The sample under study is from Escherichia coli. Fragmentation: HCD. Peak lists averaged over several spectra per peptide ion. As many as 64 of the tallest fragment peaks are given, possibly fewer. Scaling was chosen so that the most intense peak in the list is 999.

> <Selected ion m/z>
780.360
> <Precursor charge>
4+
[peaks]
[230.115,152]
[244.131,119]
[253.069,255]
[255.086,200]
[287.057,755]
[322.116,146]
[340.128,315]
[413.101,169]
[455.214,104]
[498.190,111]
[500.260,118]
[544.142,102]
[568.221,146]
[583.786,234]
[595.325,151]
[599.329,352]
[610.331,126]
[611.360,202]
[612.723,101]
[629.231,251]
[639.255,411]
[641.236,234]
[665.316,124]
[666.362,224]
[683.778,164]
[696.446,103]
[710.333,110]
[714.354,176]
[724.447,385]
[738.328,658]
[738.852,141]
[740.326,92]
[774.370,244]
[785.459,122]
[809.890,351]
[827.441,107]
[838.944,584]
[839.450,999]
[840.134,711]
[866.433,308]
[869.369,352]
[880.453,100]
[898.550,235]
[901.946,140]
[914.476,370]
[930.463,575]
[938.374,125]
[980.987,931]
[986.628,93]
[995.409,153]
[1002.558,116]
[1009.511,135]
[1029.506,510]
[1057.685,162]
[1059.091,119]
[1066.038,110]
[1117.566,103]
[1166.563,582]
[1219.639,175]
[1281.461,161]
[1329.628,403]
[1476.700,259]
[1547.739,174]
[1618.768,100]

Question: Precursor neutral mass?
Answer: Result 3117.411 Da; calc: (m/z − 1.00728) × 4.

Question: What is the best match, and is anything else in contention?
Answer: DSHPMAVM(ox)CGITGALAAFYHDSLDVNNPR (near certain)

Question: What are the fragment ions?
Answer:
y18++ 980.987
b7+ 738.328
y10+ 1166.563
y17++ 930.463
y9+ 1029.506
b6+ 639.255
y11+ 1329.628
y8+ 914.476
y5+ 599.329
y14++ 809.890
b3+ 340.128
y15++ 866.433
y12+ 1476.700
y13++ 774.370
y10++ 583.786
y6+ 714.354
y13+ 1547.739
int TGA 230.115
b3-H2O+ 322.116
b5+ 568.221
y12++ 738.852
y16++ 901.946
y11++ 665.316
y4+ 500.260
a7+ 710.333
y20++ 1066.038
y7+ 827.441
y14+ 1618.768